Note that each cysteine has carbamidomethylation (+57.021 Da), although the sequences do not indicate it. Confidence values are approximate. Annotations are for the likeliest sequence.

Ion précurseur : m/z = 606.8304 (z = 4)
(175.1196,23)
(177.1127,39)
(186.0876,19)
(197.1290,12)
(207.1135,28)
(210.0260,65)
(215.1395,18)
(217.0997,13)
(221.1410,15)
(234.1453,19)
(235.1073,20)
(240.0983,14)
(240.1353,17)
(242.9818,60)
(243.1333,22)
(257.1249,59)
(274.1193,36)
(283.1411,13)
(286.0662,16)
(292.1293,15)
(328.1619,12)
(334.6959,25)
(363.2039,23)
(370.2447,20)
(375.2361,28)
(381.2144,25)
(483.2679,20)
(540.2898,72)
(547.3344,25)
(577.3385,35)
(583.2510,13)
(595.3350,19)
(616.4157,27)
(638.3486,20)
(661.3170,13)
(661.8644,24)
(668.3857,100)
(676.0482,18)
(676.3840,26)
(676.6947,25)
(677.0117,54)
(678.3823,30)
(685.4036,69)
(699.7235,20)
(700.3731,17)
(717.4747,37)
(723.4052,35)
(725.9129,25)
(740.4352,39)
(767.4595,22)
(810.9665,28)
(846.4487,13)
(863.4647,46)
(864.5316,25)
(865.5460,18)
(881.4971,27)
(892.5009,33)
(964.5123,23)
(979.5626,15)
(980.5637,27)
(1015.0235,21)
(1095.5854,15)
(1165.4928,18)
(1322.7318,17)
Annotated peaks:
* 175.1196 = y1 +R
* 483.2679 = y5
* 540.2898 = y6 +G
* 668.3857 = y7 +K
* 334.6959 = y7++
* 767.4595 = y8 +V
* 881.4971 = y9 +N
* 980.5637 = y10 +V
* 1095.5854 = y11 +D
* 1322.7318 = y13 +NL
* 661.8644 = y13++
* 725.9129 = y14++ +K
* 810.9665 = y16++ +GL
* 892.5009 = y17++ +Y
* 595.3350 = y17+++
* 638.3486 = y18+++ +E
* 676.0482 = y19+++ +L
* 699.7235 = y20+++ +A
* 723.4052 = y21+++ +A
* 257.1249 = b3 +AGQ
* 328.1619 = b4 +A
* 240.0983 = b3-NH3
* 676.3840 = y19+++ 13C
Candidate: AGQAALEYGLKNLDVNVKGPGPGR (very high, 99%)
Modifications: none
Calculated mass: 2423.2921 Da
Intensity explained: 38%
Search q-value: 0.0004
Measured neutral mass: 2423.292 Da
Order not shown by the fragments: A1-Q3, G9-L10, N12-L13, P20-G23
Another precursor seems to contribute: AAKVLEQLTGQTPVFSK/3 at m/z 606.35, with y2 234.1453, b4 370.2447, y3 381.2144, y5 577.3385, y6 678.3823, b7 740.4352, y8 863.4647, y9 964.5123

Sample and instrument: Cleavage enzyme: trypsin. Note that the data were acquired on Q Exactive HF with HCD fragmentation.